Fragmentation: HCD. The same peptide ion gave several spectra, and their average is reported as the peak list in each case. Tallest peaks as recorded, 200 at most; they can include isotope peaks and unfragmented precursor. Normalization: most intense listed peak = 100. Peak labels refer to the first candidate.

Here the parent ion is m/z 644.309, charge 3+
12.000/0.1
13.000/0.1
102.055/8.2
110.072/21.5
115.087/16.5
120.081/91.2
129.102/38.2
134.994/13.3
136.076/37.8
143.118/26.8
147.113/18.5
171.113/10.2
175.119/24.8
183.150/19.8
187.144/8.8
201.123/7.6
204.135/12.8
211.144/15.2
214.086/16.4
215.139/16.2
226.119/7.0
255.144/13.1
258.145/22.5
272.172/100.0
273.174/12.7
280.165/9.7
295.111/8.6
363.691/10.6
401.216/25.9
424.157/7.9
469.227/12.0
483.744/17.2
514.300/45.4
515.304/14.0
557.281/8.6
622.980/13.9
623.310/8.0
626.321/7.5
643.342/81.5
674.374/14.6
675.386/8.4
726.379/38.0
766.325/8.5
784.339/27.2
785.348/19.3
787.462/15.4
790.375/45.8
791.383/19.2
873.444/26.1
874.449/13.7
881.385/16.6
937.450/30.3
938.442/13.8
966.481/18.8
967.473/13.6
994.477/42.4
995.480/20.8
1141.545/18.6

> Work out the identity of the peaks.
175.119: y1
272.172: y2
401.216: y3
514.300: y4
790.375: y6
937.450: y7
469.227: y7²⁺
171.113: b2
784.339: b7
881.385: b8
994.477: b9
1141.545: b10
255.144: y2-NH3
626.321: y5-NH3
726.379: y6-CH4SO
873.444: y7-CH4SO
766.325: b7-H2O
143.118: a2
966.481: a9
622.980: parent-CH4SO³⁺
183.150: int(PL-CO)
211.144: int(PL)
295.111: int(FM[Oxidation])
424.157: int(FM[Oxidation]E)
102.055: immonium E
110.072: immonium H
120.081: immonium F
273.174: y2+i
515.304: y4+i
623.310: parent-CH4SO³⁺+i
785.348: b7+i
791.383: y6+i
874.449: y7-CH4SO+i
938.442: y7+i
967.473: a9+i
995.480: b9+i

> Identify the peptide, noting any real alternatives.
  GIW[Dioxidation]NHGSPLFM[Oxidation]EIEPR | 99%

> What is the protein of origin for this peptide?
Nucleoside-specific channel-forming protein Tsx (tsx, P0A927), residues 90 to 105.